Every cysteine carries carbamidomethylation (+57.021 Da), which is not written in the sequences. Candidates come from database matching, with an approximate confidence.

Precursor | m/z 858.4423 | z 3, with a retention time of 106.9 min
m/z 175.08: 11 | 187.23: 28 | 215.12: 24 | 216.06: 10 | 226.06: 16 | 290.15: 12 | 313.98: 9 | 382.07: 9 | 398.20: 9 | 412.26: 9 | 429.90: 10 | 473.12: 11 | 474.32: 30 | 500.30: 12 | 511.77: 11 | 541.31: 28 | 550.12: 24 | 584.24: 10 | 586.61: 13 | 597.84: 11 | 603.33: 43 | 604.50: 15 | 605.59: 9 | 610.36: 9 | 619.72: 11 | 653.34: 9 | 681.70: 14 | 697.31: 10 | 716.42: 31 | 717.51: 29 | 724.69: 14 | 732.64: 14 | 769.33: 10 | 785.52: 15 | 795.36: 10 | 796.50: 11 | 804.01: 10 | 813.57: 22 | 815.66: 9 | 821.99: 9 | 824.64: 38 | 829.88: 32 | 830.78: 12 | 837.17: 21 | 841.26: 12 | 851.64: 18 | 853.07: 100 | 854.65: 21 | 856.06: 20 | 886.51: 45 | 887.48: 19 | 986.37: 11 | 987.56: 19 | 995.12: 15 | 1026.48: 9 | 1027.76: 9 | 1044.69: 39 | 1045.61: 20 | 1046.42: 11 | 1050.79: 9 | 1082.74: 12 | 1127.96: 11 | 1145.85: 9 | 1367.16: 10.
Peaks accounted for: [(175.08, "y1"), (187.23, "a2"), (215.12, "b2"), (290.15, "y2"), (474.32, "y4"), (597.84, "b13-H2O 2+"), (603.33, "y5"), (604.50, "y5 isotope"), (681.70, "y13 2+"), (697.31, "b8-NH3"), (716.42, "y6"), (795.36, "b9-H2O"), (813.57, "b9"), (886.51, "y8"), (887.48, "y8 isotope"), (987.56, "y9"), (1044.69, "y10"), (1045.61, "y10 isotope"), (1050.79, "b22 2+")]
Match: TLADNAGAVAQSLSETGTGLIEALDR
Chance of being right: 99%
Modifications: none | Formula: C107H181N31O42 | Calculated monoisotopic mass: 2572.2980 Da | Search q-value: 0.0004 | Order not fixed by the main ion series: T1-L2, A3-V9, A10-L13, S14-T16, G19-L20, A23-L24

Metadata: The sample analysed here came from Methylorubrum extorquens PA1. Conditions of this sample: strain: PA1; material: bacterial cells. Cleaved with trypsin. MS2 spectra: HCD, acquired on Orbitrap Fusion. Expect fragment mass errors of up to 0.5 m/z.